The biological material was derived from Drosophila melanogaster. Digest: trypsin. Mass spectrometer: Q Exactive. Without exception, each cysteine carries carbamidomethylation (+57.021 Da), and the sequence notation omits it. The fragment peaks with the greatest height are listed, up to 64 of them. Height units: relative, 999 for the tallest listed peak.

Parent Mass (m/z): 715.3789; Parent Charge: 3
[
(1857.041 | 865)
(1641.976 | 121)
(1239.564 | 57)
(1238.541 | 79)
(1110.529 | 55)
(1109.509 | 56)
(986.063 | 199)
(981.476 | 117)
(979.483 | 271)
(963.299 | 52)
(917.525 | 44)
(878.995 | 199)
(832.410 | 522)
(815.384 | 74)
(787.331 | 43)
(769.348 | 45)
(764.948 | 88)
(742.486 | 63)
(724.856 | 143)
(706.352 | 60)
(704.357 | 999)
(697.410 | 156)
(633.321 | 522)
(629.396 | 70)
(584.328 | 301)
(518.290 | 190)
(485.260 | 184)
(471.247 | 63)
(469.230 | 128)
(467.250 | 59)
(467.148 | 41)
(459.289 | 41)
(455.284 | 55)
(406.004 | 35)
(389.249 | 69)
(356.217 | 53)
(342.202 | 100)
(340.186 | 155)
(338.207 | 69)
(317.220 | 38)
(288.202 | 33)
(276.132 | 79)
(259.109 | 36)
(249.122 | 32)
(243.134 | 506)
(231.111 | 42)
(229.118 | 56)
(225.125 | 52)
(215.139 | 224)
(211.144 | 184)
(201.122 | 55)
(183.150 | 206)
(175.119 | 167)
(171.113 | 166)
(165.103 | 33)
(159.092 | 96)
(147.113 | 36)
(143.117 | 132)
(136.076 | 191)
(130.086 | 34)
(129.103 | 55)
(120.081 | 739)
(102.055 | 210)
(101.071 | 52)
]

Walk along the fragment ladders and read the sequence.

The precursor ion (m/z 715.3789, charge 3+) has a neutral mass of 2143.115 Da.

Series: y; read from: C-terminus; start: water plus a proton (19.018):
y1 175.119: +156.101 = R
y2 288.202: +113.083 = L/I
y3 389.249: +101.047 = T
y4 518.290: +129.041 = E
y5 633.321: +115.031 = D
y6 704.357: +71.036 = A
y7 832.410: +128.053 = Q
y8 979.483: +147.073 = F
Intact peptide (MH+) less the final y ion: 1164.64 = a stretch of undetermined residues

With a proton (1.007) as the starting point, the b ladder from the N-terminus reads:
b2 243.134: +242.127 = possibly E + L/I, or K + N (order not shown)
b3 356.217: +113.083 = L/I
b4 485.260: +129.043 = E
b5 584.328: +99.068 = V
b6 697.410: +113.082 = L/I

Given the precursor mass, the b ion at 697.410 and the y ion at 979.483 break bonds that are 468.24 apart: a stretch of undetermined residues

Putting the steps together: [242.127]LEVL[468.24]FQADETLR. This is not a full sequence. L stands for leucine or isoleucine, which have the same mass.

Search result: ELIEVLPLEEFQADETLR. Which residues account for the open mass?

242.127 Da is EL, whose residues add up to 242.127.
468.24 Da is PLEE, whose residues add up to 468.222.
Its calculated mass is 2143.105 Da, and the precursor gives 2143.115.

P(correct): 99%
Ion assignments: 704.357 -> y6+, 120.081 -> imm F, 633.321 -> y5+, 832.410 -> y7+, 243.134 -> b2+, 584.328 -> b5+, 979.483 -> y8+, 215.139 -> a2+, 102.055 -> a1+, 183.150 -> int. LP-CO, 518.290 -> y4+, 485.260 -> b4+, 211.144 -> int. LP, 175.119 -> y1+, 697.410 -> b6+, 340.186 -> int. PLE, 469.230 -> int. PLEE, 342.202 -> int. IEV, 276.132 -> int. FQ, 815.384 -> y7-NH3+, 338.207 -> b3-H2O+, 389.249 -> y3+, 467.250 -> b4-H2O+, 229.118 -> int. EV, 455.284 -> int. LIEV, 201.122 -> int. EV-CO, 356.217 -> b3+, 225.125 -> b2-H2O+, 101.071 -> imm Q, 288.202 -> y2+